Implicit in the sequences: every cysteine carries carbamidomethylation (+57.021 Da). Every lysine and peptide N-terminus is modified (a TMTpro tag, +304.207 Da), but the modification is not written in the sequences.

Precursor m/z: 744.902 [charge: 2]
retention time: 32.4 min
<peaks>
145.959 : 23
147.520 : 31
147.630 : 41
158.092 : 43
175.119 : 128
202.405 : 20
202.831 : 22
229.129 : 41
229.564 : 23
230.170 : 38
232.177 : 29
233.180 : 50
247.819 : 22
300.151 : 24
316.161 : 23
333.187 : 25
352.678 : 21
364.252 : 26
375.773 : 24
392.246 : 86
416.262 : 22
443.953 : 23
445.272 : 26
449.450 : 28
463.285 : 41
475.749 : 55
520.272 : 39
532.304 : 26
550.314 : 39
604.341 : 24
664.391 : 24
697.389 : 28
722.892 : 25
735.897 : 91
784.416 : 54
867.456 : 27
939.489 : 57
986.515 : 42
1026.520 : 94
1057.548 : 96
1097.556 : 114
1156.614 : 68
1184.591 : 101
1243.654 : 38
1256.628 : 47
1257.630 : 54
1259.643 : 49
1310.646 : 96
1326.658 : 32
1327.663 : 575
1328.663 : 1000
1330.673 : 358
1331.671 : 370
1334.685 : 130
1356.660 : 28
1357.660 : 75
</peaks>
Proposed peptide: SASFSTTAVSAR
Probability: 0.99
Molecular formula: C57[13C]7H106N16[15N]2O22 | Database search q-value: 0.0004 | Source protein: Syntaxin-binding protein 1 (Stxbp1, O08599) | Residues: 507-518 | Taxon: Mus musculus | Measured neutral mass: 1487.789 Da | Peptide ends: one end was not made by the enzyme | Order not shown by the fragments: none
Annotation: y1 (175.119), y11 (1097.556), b8 (1057.548), y10 (1026.520), prec-H2O++ (735.897), b1 (392.246), b9 (1156.614), y9 (939.489), b5 (784.416), y1-NH3 (158.092), b7 (986.515), y2-NH3 (229.129), b2 (463.285), b3 (550.314), b10 (1243.654), b4 (697.389), b6-H2O (867.456), b3-H2O (532.304), a1 (364.252), b2-H2O (445.272), y3 (333.187), y6 (604.341), y3-NH3 (316.161)

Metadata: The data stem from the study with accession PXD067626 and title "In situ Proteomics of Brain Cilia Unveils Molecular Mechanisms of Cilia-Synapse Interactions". The specimen is from Mus musculus. Sample conditions: extract: streptavidin-enriched biotinylated proteins; fraction: fraction 11. Enzyme: trypsin. Spectra were acquired by HCD fragmentation.